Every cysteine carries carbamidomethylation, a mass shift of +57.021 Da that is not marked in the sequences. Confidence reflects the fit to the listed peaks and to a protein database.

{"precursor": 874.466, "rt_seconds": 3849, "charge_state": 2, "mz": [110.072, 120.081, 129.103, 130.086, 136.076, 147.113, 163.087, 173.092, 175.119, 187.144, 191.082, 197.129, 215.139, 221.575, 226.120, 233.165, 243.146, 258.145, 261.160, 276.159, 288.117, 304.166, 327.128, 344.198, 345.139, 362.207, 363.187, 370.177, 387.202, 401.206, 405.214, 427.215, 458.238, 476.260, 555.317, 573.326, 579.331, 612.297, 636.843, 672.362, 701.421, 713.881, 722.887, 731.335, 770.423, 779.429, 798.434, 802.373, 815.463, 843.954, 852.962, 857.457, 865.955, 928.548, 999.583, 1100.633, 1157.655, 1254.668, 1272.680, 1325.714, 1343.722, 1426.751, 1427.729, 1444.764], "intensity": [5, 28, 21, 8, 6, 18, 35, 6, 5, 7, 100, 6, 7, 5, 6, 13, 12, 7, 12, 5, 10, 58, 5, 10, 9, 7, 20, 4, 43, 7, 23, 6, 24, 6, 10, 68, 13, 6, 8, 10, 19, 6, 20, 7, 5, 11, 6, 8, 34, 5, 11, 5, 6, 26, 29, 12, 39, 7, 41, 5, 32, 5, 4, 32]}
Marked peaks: [(147.113, "y1 +K"), (276.159, "y2 +E"), (363.187, "y3 +S"), (573.326, "y5 +PL"), (701.421, "y6 +K"), (815.463, "y7 +N"), (928.548, "y8 +I"), (999.583, "y9 +A"), (1100.633, "y10 +T"), (1157.655, "y11 +G"), (579.331, "y11^2+"), (1343.722, "y13 +AD"), (672.362, "y13^2+"), (1444.764, "y14 +T"), (722.887, "y14^2+"), (779.429, "y15^2+ +L"), (191.082, "b1 +[+43.0058]-F"), (304.166, "b2 +L"), (405.214, "b3 +T"), (129.103, "y1-18"), (130.086, "y1-17"), (258.145, "y2-18"), (555.317, "y5-18"), (798.434, "y7-17"), (1325.714, "y13-18"), (1426.751, "y14-18"), (1427.729, "y14-17"), (713.881, "y14-18^2+"), (770.423, "y15-18^2+"), (387.202, "b3-18"), (458.238, "b4-18"), (731.335, "b7-18"), (802.373, "b8-18"), (163.087, "a1"), (865.955, "precursor-17^2+"), (173.092, "int TA"), (187.144, "int LT-28"), (197.129, "int LT-18"), (215.139, "int LT"), (243.146, "int NK"), (288.117, "int TAD"), (345.139, "int TADG"), (401.206, "int LTAD"), (120.081, "immonium F")]
Plausible peptides: {"[+43.0058]-FLTADGTAINKPLSEK": "very strong"}
Molecular formula: C77H126N20O26
Monoisotopic mass: 1746.9152 Da
Neutral mass: 1746.917 Da

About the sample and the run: The biological material was derived from Homo sapiens. Experimental condition: material: liver tissue; method: LC-MS/MS, Q Exactive HF. The digest was prepared with trypsin. Frag. method: HCD.